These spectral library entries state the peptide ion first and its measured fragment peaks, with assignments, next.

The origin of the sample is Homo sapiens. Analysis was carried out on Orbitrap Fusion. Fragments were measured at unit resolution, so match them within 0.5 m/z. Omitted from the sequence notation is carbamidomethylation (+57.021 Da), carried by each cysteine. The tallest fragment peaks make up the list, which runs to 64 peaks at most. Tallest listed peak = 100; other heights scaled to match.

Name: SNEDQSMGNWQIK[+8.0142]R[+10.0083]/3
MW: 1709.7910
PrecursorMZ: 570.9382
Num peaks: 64
143.10 24
157.02 40
159.06 33 imm(W)
167.06 23 y1-H2O
171.10 13
174.10 13 a2
185.12 92 y1
187.10 31
191.10 18
198.11 13
199.07 20
202.07 54 b2
216.10 13
226.08 21
227.04 21
244.03 32
265.06 19
272.15 13
283.13 17
286.13 18
293.13 13
296.10 13
303.14 12 a3
313.11 16 b3-H2O
314.10 49 b3-NH3
315.13 13
321.20 33 y2
330.11 12
331.12 17 b3
374.84 17 y5^2+
411.15 16
424.19 14
425.20 13
429.14 13 b4-NH3
432.05 12
434.35 35 y3
442.23 17
451.93 14
460.17 42 y7^2+
525.60 29
526.48 12
527.36 12
561.35 13
562.35 44 y4
615.94 17
624.52 45
625.25 22
630.31 14 b11-H2O^2+
633.43 14 y10^2+
680.44 14
701.28 14
748.40 37 y5
749.39 12 y5 13C
830.38 19
848.30 15
862.44 20 y6
902.46 21 y7-NH3
918.43 14
919.47 100 y7
920.48 39 y7 13C
1050.49 41 y8
1051.52 14 y8 13C
1137.52 40 y9
1138.52 27 y9 13C
Assignment confidence: 0.99